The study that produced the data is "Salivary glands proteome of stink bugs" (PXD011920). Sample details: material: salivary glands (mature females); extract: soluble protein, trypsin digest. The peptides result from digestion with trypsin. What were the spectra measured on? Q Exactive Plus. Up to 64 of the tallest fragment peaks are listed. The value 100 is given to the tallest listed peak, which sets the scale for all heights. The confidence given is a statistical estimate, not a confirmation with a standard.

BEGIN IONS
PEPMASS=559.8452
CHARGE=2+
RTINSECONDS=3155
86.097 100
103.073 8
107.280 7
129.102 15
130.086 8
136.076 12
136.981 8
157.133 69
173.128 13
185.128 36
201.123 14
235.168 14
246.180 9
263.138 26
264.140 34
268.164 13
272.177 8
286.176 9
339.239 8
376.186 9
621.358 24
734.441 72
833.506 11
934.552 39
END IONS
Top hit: ALTVLFDIVK
Probability: 0.99
Elemental formula: C54H91N11O14; Calculated monoisotopic mass: 1117.6747 Da; Precursor mass error: +1.0 ppm; Matched intensity: 78%; Observed mass: 1117.676 Da; Order not fixed by the main ion series: A1-L2, F6-I8, V9-K10
Ion assignments:
mz,ion
246.180,y2
621.358,y5
734.441,y6
833.506,y7
934.552,y8
185.128,b2
286.176,b3
129.102,y1-H2O
130.086,y1-NH3
268.164,b3-H2O
157.133,a2
173.128,int. TV-CO
201.123,int. TV
376.186,int. LFD
86.097,immonium L/I